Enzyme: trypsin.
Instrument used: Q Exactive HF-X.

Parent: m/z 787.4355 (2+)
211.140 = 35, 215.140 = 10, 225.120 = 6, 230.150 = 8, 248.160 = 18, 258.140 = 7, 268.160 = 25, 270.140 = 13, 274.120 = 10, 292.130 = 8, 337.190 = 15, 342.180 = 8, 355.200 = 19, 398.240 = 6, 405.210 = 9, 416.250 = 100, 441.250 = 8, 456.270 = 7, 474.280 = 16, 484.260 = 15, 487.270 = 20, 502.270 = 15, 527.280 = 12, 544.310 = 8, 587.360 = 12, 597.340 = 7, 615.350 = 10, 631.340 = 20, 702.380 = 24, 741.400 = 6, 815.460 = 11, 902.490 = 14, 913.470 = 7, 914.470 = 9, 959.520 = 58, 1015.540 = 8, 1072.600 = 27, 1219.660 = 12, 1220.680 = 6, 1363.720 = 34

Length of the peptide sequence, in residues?
It has 16 residues.

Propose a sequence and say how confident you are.
PIGSFLGSLASQPATK (confidence 99%)

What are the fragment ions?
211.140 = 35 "b2", 215.140 = 10 "?", 225.120 = 6 "?", 230.150 = 8 "y2-18", 248.160 = 18 "y2", 258.140 = 7 "?", 268.160 = 25 "?", 270.140 = 13 "?", 274.120 = 10 "int(GSF-18)", 292.130 = 8 "int(GSF)", 337.190 = 15 "b4-18", 342.180 = 8 "?", 355.200 = 19 "b4", 398.240 = 6 "y4-18", 405.210 = 9 "int(IGSF)", 416.250 = 100 "y4", 441.250 = 8 "?", 456.270 = 7 "?", 474.280 = 16 "?", 484.260 = 15 "b5-18", 487.270 = 20 "?", 502.270 = 15 "b5", 527.280 = 12 "y5-17", 544.310 = 8 "y5", 587.360 = 12 "?", 597.340 = 7 "b6-18", 615.350 = 10 "b6", 631.340 = 20 "y6", 702.380 = 24 "y7", 741.400 = 6 "b8-18", 815.460 = 11 "y8", 902.490 = 14 "y9", 913.470 = 7 "?", 914.470 = 9 "?", 959.520 = 58 "y10", 1015.540 = 8 "?", 1072.600 = 27 "y11", 1219.660 = 12 "y12", 1220.680 = 6 "?", 1363.720 = 34 "y14"

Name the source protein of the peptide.
Acetyl-CoA acetyltransferase, mitochondrial (Acat1, P17764), residues 48 to 63.

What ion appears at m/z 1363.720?
The ion observed at m/z 1363.720 is y14. It represents the last 14 residues (GSFLGSLASQPATK), charge 1+.